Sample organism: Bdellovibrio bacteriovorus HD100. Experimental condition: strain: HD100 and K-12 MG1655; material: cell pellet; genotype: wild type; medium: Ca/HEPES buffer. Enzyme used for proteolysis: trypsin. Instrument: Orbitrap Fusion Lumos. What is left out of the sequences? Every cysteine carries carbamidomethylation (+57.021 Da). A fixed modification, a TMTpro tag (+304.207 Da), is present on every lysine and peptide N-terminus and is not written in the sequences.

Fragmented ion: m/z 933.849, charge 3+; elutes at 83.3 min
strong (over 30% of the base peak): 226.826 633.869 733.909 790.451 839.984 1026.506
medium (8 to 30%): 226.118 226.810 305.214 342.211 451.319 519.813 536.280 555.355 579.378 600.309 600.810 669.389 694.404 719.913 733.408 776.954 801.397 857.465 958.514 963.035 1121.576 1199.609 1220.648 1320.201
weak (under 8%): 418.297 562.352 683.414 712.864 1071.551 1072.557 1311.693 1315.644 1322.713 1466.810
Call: WKDLDAEIVYTYDQK [99%]
PTMs: only the fixed ones | Formula: C111[13C]21H202N22[15N]6O37 | Monoisotopic mass: 2798.5312 Da | Bond coverage: 11 of 14 | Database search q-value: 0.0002 | Organism: Bdellovibrio bacteriovorus | Observed mass: 2798.525 Da | Order not fixed by the main ion series: W1-D3, L4-D5
Peak assignments: 733.909 b7 2+, 790.451 b8 2+, 633.869 b5 2+, 839.984 b9 2+, 579.378 y2, 451.319 y1, 857.465 y4, 1121.576 y6, 958.514 y5, 519.813 b3 2+, 694.404 y3, 669.389 b6 2+, 1220.648 y7, 305.214 tag ion, 963.035 b11-H2O 2+, 562.352 y2-NH3, 1466.810 b7
Apparently also in the isolation window: LHQWSDQPQFGLDFDNALSTTPQPNTWQR (4+), giving 555.355 b2, 683.414 b3, 801.397 y6, 1026.506 y8, 1071.551 b6, 1199.609 b7, 1315.644 y11